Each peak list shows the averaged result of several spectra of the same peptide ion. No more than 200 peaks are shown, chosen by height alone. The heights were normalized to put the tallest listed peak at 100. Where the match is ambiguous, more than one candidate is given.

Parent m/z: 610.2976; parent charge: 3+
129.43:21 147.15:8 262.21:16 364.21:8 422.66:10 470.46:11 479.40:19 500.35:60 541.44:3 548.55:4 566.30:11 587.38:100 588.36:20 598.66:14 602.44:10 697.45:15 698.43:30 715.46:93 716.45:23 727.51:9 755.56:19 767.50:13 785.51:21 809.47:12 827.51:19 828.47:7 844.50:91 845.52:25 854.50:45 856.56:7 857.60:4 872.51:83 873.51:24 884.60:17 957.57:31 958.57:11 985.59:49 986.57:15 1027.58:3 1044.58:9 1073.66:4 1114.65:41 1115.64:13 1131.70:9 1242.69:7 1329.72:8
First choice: DDTRLPSSLEQSHTSR - very high, 99%
Mods: none
Elemental formula: C73H121N25O30
Monoisotopic mass: 1827.8711 Da
Bonds covered: 8 of 15
Fragment ions:
m/z 262.21: y2+
m/z 500.35: y4+
m/z 587.38: y5+
m/z 715.46: y6+
m/z 844.50: y7+
m/z 957.57: y8+
m/z 479.40: y8++
m/z 1044.58: y9+
m/z 1131.70: y10+
m/z 698.43: b6+
m/z 785.51: b7+
m/z 872.51: b8+
m/z 985.59: b9+
m/z 1114.65: b10+
m/z 1242.69: b11+
m/z 1329.72: b12+
m/z 697.45: y6-H2O+
m/z 470.46: y8-H2O++
m/z 1027.58: y9-NH3+
m/z 767.50: b7-H2O+
m/z 854.50: b8-H2O+
m/z 566.30: y10++ or y15-H2O+++
m/z 588.36: y5+ isotope
m/z 716.45: y6+ isotope
m/z 845.52: y7+ isotope
m/z 873.51: b8+ isotope
m/z 958.57: y8+ isotope
m/z 986.57: b9+ isotope
m/z 1115.64: b10+ isotope

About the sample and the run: The sample under study is from Zea mays. Fragmentation method: HCD. The fragment scans are low resolution (about ±0.5 m/z).